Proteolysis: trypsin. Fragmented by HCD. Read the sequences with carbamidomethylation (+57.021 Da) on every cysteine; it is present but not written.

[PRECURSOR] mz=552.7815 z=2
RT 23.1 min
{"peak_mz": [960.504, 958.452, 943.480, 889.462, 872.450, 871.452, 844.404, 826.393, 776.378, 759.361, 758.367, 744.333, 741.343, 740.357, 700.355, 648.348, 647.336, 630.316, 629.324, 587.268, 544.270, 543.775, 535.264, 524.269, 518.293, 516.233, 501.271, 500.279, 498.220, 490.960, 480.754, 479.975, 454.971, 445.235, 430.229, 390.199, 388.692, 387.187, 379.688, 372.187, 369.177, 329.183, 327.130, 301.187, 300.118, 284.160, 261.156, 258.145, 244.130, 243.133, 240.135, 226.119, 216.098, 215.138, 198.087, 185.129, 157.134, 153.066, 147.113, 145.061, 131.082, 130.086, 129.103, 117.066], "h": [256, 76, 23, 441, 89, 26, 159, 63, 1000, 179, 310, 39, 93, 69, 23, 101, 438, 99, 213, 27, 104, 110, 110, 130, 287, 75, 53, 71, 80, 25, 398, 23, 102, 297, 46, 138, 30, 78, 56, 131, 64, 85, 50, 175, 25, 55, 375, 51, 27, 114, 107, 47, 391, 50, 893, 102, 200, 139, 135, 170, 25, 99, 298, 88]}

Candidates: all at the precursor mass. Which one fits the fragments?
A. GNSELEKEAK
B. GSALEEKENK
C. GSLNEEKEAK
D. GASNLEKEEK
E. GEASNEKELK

GSALEEKENK, labeled B. In terms of matched b and y ions, the counts are 5 for A, 18 for B, 10 for C, 7 for D and 3 for E.

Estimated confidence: confident, 99%
Peak annotations: 117.07 = a2+; 129.10 = y1-H2O+; 130.09 = y1-NH3+; 145.06 = b2+; 147.11 = y1+; 157.13 = internal AL-CO; 185.13 = internal AL; 198.09 = b3-H2O+; 215.14 = internal LE-CO; 216.10 = b3+; 240.14 = internal EK-H2O; 243.13 = internal LE; 244.13 = y2-NH3+; 258.15 = internal EK; 261.16 = y2+; 301.19 = a4+; 329.18 = b4+; 369.18 = internal EEK-H2O; 372.19 = y3-H2O+; 379.69 = y6-H2O++; 387.19 = internal EEK; 388.69 = y6++; 390.20 = y3+; 445.24 = y7++; 480.75 = y8++; 500.28 = y4-H2O+; 501.27 = y4-NH3+; 516.23 = internal EEKE; 518.29 = y4+; 524.27 = y9++; 543.78 = prec-H2O++; 544.27 = prec-NH3++; 587.27 = b6+; 629.32 = y5-H2O+; 647.34 = y5+; 758.37 = y6-H2O+; 776.38 = y6+; 826.39 = b8-H2O+; 844.40 = b8+; 871.45 = y7-H2O+; 889.46 = y7+; 943.48 = y8-NH3+; 958.45 = b9+; 960.50 = y8+